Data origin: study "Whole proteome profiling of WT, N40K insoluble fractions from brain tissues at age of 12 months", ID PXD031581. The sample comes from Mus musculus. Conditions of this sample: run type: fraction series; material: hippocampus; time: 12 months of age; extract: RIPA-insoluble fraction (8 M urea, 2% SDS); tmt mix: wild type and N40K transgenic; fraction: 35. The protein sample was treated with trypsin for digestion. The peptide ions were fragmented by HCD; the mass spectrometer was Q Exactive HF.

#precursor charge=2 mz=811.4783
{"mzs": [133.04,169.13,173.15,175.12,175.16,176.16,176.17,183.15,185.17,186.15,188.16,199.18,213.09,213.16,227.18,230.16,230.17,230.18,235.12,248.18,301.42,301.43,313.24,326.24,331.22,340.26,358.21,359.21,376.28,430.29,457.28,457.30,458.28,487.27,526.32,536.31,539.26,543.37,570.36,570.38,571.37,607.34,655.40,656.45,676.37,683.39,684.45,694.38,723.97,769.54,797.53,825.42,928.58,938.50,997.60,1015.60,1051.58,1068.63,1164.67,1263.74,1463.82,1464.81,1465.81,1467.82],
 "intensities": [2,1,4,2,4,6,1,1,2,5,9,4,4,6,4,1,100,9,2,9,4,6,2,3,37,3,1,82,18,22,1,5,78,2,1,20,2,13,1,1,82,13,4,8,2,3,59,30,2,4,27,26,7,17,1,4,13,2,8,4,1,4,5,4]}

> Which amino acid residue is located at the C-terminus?
Lysine, written K.

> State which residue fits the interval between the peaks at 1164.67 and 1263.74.
The step is 99.07; valine (V) has residue mass 99.07 and matches it.

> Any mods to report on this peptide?
The answer is yes: a TMT 6/10/11-plex tag on the N-terminus, carbamidomethylation on C9 and a TMT 6/10/11-plex tag on K10.

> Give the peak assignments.
intact tag 230.17, b1+ 359.21, b3+ 571.37, b2+ 458.28, b4+ 684.45, a1+ 331.22, y4+ 694.38, b5+ 797.53, y5+ 825.42, a2+ 430.29, y2+ 536.31, y1+ 376.28, y6+ 938.50, y7+ 1051.58, a3+ 543.37, y3+ 607.34, y8+ 1164.67, a4+ 656.45, b6+ 928.58, internal-VL 213.16, b7+ 1015.60, internal-LL-CO 199.18, a5+ 769.54, internal-LL 227.18, y9+ 1263.74, internal-LLL 340.26, internal-VLL 326.24, internal-VL-CO 185.17, y4-H2O+ 676.37, imm. C(cam) 133.04, b8-H2O+ 1068.63, b7-H2O+ 997.60

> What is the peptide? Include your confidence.
1) (tmt)-EVLLLMSAC(cam)K(tmt) (confidence 99%)

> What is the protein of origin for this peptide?
Synaptoporin (Synpr, Q8BGN8), residues 150 to 159.